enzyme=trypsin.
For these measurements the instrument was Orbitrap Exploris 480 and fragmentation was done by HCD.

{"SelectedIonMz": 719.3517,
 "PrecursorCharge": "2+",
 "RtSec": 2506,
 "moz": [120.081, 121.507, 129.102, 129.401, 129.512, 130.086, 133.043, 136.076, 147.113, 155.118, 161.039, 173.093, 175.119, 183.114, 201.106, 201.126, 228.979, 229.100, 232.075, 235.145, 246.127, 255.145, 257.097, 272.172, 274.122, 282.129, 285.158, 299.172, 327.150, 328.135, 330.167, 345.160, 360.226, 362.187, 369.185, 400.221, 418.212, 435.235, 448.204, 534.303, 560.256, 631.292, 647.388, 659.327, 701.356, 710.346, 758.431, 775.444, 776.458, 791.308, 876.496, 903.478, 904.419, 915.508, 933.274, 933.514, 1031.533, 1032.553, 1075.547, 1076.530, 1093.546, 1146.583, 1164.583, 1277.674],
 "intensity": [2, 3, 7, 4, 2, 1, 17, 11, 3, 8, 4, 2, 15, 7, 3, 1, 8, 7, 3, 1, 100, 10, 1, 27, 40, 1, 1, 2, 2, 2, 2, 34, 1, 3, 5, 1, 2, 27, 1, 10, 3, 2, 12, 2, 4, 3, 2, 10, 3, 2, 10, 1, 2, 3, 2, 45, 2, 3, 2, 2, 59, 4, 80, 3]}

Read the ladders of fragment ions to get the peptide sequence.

Since the precursor at m/z 719.3517 has charge 2+, its neutral mass is 1436.689 Da.

The y-ion series, read from the C-terminus, with a start of 19.018 (water plus a proton):
y1 175.119: +156.101 = R
y2 272.172: +97.053 = P
y3 435.235: +163.063 = Y
y4 534.303: +99.068 = V
y5 647.388: +113.085 = L/I
y6 775.444: +128.056 = Q
y7 876.496: +101.052 = T
y8 933.514: +57.018 = G
y9 1093.546: +160.032 = C(+57.02)
y10 1164.583: +71.037 = A
y11 1277.674: +113.091 = L/I
From the end of the y ladder to the whole peptide (MH+): 160.02 = C(+57.02)

Here is the b series, read from the N-terminus and starting from a proton (1.007):
b2 274.122: +273.115 = a gap (could be C(+57.02) + L/I, or S + W, in either order)
b3 345.160: +71.038 = A

Peptide match C[Carbamidomethyl]LAC[Carbamidomethyl]GTQLVYPR; calc. mass 1436.690 Da. Note that the steps do not separate L from I.

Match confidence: 99%
Labelled peaks:
ion	m/z
a_1	133.043
imm(Y)	136.076
y_1	175.119
internal AC[Carbamidomethyl]	232.075
a_2	246.127
y_2-NH3	255.145
y_2	272.172
b_2	274.122
b_3-H2O	327.150
b_3	345.160
internal GTQL	400.221
y_3-NH3	418.212
y_3	435.235
y_4	534.303
y_5	647.388
prec-H2O++	710.346
y_6	775.444
y_7	876.496
y_8-H2O	915.508
y_8	933.514
y_9	1093.546
y_10	1164.583
y_11	1277.674